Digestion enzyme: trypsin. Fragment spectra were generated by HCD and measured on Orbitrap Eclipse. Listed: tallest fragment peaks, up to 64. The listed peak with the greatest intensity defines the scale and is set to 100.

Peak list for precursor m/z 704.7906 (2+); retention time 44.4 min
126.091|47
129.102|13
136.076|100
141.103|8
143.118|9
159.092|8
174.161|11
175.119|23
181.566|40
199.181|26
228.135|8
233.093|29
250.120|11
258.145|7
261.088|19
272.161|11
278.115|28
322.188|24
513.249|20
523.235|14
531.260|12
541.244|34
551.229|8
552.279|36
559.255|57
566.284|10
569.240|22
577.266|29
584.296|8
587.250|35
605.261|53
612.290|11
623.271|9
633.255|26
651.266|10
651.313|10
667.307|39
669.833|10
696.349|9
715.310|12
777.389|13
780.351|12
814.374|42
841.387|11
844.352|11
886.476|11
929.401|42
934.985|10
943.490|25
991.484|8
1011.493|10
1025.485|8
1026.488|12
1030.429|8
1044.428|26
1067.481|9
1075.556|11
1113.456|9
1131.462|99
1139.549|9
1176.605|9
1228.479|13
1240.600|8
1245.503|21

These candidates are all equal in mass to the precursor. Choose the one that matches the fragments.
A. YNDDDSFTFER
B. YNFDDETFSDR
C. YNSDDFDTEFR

Which one? C, YNSDDFDTEFR.

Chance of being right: 99%
Fragment annotation: {"Imm-Y": 136.076, "y1": 175.119, "a2": 250.120, "b2-NH3": 261.088, "b2": 278.115, "y2": 322.188, "y4": 552.279, "y5": 667.307, "y6": 814.374, "y7": 929.401, "y8": 1044.428, "y9-H2O": 1113.456, "y9": 1131.462, "y10-NH3": 1228.479, "y10": 1245.503}